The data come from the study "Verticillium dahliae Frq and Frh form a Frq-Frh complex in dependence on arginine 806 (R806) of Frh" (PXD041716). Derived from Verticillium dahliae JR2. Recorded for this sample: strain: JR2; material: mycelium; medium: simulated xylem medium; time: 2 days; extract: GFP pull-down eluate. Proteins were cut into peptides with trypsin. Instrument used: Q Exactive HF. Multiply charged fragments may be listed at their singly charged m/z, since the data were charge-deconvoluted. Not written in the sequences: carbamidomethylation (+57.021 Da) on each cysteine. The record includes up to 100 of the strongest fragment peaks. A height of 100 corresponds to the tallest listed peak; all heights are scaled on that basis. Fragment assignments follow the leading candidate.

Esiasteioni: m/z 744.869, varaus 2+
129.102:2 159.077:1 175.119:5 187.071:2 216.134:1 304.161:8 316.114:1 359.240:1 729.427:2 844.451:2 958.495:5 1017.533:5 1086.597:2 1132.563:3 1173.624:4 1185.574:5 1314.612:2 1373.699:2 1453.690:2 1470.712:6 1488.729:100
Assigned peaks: 159.08 = a2 | 175.12 = y1 | 187.07 = b2 | 316.11 = b3 | 359.24 = y3 | 729.43 = y6 | 844.45 = y7 | 958.50 = y8 | 1086.60 = y9 | 1173.62 = y10 | 1314.61 = b12 | 1373.70 = y12 | 1488.73 = p
Top candidate: DAESKNDQEILAR (very high, 99%)
Residues the ladder does not order: Q8-I10, L11-A12